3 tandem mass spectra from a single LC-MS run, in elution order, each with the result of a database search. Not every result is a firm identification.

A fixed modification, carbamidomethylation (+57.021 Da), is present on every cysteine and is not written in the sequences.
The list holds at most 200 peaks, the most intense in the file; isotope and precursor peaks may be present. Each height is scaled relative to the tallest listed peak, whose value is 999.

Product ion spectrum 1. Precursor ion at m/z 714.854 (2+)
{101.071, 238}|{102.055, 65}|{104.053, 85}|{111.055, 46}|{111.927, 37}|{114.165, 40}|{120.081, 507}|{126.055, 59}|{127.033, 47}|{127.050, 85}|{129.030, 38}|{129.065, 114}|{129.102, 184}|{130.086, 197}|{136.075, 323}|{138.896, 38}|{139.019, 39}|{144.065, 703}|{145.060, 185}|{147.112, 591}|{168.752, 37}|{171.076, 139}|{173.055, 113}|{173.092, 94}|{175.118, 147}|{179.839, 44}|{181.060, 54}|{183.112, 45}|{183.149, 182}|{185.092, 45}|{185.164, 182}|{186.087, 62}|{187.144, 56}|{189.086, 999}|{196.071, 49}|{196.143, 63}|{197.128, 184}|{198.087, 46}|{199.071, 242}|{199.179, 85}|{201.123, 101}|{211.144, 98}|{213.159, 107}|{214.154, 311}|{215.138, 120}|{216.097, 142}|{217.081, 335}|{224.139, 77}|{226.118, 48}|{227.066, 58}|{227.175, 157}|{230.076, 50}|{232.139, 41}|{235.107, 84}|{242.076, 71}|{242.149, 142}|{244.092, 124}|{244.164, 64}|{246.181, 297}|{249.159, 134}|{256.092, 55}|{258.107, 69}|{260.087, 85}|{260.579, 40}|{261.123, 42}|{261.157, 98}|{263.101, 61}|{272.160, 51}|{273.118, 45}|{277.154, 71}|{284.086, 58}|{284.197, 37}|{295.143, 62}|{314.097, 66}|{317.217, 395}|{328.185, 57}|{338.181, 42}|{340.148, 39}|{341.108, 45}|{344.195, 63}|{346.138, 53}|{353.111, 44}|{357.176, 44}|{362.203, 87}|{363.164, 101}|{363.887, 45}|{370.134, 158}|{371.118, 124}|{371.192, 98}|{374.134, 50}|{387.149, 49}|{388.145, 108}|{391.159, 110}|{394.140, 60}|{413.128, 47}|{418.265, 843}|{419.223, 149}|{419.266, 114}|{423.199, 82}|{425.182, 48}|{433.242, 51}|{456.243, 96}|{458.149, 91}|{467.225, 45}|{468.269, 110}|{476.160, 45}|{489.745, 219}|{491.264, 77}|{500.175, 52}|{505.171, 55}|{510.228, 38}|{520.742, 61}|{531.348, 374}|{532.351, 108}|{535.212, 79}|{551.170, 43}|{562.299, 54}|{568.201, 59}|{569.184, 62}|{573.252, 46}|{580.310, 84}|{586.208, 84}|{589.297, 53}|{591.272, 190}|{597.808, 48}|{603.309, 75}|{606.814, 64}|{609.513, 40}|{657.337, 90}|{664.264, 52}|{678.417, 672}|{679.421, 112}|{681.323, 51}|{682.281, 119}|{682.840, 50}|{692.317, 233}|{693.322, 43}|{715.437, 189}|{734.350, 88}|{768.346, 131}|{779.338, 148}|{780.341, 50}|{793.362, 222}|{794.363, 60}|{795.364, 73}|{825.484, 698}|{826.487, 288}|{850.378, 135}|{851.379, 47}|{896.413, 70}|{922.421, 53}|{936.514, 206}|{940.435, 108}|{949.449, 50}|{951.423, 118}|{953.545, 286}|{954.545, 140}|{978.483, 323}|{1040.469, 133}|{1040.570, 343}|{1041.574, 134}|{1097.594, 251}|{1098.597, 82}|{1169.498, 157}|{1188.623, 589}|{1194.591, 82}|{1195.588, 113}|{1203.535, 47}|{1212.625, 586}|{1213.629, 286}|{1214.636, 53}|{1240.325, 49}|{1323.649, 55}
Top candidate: DTN[Deamidated]GSQFFITAVK
Reliability: near certain, 99%
Chemical formula: C64H97N15O22
Matched intensity: 52%
Bonds covered: 12 of 12
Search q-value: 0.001
Assignments: y1+ at 147.112, y2+ at 246.181, y3+ at 317.217, y4+ at 418.265, y5+ at 531.348, y6+ at 678.417, y7+ at 825.484, y8+ at 953.545, y9+ at 1040.570, y10+ at 1097.594, y11+ at 1212.625, y11++ at 606.814, y12++ at 657.337, b2+ at 217.081, b5+ at 476.160, y1-H2O+ at 129.102, y1-NH3+ at 130.086, y8-NH3+ at 936.514, y8-H2O++ at 468.269, y11-NH3+ at 1195.588, y11-H2O++ at 597.808, b2-H2O+ at 199.071, b3-H2O+ at 314.097, b4-H2O+ at 371.118, b5-H2O+ at 458.149, b6-H2O+ at 586.208, a2+ at 189.086, internal-GS-H2O at 127.050, internal-GS at 145.060, internal-N[Deamidated]G at 173.055, internal-TA at 173.092, internal-IT-CO at 187.144, internal-IT-H2O at 197.128, internal-SQ-H2O at 198.087, internal-IT at 215.138, internal-SQ at 216.097, internal-N[Deamidated]GS-H2O at 242.076, internal-N[Deamidated]GS at 260.087, internal-FI at 261.157, internal-TAV at 272.160, internal-GSQ at 273.118, internal-FF at 295.143, internal-SQF at 363.164, internal-N[Deamidated]GSQ at 388.145, internal-QFF at 423.199, internal-FITA at 433.242, immonium Q at 101.071, immonium F at 120.081, y4+ isotope at 419.266, y5+ isotope at 532.351, y6+ isotope at 679.421, y7+ isotope at 826.487, y8+ isotope at 954.545, y9+ isotope at 1041.574, y10+ isotope at 1098.597, y11+ isotope at 1213.629, y11+ 2nd isotope at 1214.636

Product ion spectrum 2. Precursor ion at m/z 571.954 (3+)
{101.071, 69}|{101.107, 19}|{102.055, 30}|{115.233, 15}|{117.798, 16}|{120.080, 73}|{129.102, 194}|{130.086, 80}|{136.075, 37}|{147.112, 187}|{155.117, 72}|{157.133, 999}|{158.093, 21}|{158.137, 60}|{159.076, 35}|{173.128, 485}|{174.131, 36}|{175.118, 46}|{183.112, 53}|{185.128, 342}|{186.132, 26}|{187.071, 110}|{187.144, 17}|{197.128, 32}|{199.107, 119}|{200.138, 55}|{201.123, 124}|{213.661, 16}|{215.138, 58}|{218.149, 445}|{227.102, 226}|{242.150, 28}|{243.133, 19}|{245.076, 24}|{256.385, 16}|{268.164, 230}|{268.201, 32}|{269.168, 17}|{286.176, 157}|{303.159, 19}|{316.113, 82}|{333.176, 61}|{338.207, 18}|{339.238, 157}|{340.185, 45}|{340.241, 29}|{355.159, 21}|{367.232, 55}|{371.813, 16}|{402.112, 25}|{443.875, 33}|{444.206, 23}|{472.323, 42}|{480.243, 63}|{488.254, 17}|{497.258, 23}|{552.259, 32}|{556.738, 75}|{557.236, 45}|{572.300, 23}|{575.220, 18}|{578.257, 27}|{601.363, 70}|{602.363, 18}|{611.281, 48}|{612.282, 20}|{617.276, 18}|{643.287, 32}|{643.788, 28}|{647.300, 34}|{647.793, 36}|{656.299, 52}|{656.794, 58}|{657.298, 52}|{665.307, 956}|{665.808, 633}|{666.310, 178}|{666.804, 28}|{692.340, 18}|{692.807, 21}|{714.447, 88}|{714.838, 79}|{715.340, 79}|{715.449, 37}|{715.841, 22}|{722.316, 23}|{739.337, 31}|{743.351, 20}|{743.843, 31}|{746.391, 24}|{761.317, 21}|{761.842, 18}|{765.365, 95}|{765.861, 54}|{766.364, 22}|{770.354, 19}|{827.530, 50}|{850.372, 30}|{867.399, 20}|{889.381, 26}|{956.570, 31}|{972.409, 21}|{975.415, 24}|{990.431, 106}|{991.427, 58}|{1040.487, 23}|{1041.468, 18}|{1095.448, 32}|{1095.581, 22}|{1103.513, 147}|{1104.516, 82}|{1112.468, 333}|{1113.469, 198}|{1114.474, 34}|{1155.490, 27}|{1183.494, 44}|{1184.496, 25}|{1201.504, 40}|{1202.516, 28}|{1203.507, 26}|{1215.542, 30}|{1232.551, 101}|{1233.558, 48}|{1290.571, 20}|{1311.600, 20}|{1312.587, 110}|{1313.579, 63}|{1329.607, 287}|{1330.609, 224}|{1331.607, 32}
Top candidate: no confident match

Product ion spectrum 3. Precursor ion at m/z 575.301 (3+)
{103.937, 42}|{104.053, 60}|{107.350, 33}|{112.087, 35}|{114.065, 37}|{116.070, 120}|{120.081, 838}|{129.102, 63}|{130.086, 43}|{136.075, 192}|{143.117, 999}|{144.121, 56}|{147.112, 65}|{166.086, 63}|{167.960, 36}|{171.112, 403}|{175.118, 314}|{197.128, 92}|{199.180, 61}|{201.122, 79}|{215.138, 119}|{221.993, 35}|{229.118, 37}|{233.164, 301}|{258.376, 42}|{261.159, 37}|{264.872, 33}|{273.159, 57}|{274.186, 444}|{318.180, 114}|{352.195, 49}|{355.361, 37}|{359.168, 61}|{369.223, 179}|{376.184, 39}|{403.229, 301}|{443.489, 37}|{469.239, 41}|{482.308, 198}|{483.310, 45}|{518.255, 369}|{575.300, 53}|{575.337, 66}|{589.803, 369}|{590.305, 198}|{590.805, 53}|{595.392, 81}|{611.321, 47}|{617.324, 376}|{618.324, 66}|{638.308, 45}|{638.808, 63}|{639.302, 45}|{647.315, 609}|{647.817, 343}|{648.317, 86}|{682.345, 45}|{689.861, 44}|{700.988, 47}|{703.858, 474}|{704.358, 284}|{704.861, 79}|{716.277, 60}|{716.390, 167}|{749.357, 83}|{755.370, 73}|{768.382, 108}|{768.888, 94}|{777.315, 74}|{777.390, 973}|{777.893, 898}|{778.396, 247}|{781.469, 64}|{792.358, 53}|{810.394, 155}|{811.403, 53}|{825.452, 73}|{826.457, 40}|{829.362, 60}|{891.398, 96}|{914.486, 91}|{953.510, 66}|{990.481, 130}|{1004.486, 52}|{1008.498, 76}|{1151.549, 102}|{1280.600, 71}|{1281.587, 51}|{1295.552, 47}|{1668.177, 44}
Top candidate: AVFIDLEPTVVDEVR and a sodium ion in place of a proton (+21.982 Da), position not fixed by the fragments
Reliability: very likely, 90%
Assignments: y1+ at 175.118, y2+ at 274.186, y3+ at 403.229, y4+ at 518.255, y5+ at 617.324, y6+ at 716.390, y8+ at 914.486, y10++ at 589.803, y11++ at 647.315, y12++ at 703.858, y13++ at 777.390, b2+ at 171.112, b3+ at 318.180, b7+ at 810.394, b9+ at 1008.498, y11-H2O++ at 638.308, y11-NH3++ at 638.808, y13-H2O++ at 768.382, b9-H2O+ at 990.481, a2+ at 143.117, precursor+++ at 575.300, internal-TV at 201.122, internal-ID at 229.118, internal-FI-CO at 233.164, internal-FI at 261.159, internal-FID at 376.184, immonium R-NH3 at 112.087, immonium F at 120.081, a2+ isotope at 144.121, y10++ isotope at 590.305, y10++ 2nd isotope at 590.805, y5+ isotope at 618.324, y11++ isotope at 647.817, y11++ 2nd isotope at 648.317, y12++ isotope at 704.358, y12++ 2nd isotope at 704.861, y13-H2O++ isotope at 768.888, y13++ isotope at 777.893, y13++ 2nd isotope at 778.396, b7+ isotope at 811.403

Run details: Organism of origin: Actinia fragacea. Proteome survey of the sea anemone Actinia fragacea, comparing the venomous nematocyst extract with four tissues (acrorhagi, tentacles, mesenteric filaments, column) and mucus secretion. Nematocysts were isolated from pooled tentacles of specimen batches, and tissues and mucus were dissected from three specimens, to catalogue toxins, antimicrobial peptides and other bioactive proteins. Sample details: material: nematocysts; extract: SDT buffer protein extract, trypsin digest. The proteins underwent trypsin digestion. Spectra from Q Exactive HF.